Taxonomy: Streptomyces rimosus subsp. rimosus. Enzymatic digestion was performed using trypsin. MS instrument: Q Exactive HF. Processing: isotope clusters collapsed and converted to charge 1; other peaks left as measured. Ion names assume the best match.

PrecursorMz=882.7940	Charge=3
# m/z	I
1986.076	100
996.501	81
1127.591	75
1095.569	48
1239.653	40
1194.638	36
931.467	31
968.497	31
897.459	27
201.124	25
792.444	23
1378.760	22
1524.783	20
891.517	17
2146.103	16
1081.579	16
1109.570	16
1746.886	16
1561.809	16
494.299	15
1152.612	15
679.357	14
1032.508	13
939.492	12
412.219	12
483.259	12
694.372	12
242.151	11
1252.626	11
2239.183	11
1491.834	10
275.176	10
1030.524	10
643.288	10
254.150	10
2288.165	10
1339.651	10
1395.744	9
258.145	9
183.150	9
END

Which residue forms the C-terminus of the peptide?
Lysine, i.e. K.

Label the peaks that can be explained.
494.299  y4
694.372  y6
996.501  y10
1095.569  y11
1194.638  y12
1378.760  y14
1491.834  y15
1986.076  y19
2146.103  y20
2288.165  y22
201.124  b2
258.145  b3
1339.651  b13
412.219  b5-H2O
483.259  b6-H2O
643.288  b7-H2O
679.357  internal PPYHLA

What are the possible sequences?
SLGTAAC[Carbamidomethyl]PPYHLAIVVGGTSAEYALK
Reliability: 99%

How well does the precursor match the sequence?
The mass error is +3.0 ppm, as the calculated m/z is 882.7914.

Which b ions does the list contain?
b2, b3 and b13.

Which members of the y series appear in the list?
y4, y6, y10, y11, y12, y14, y15, y19, y20 and y22.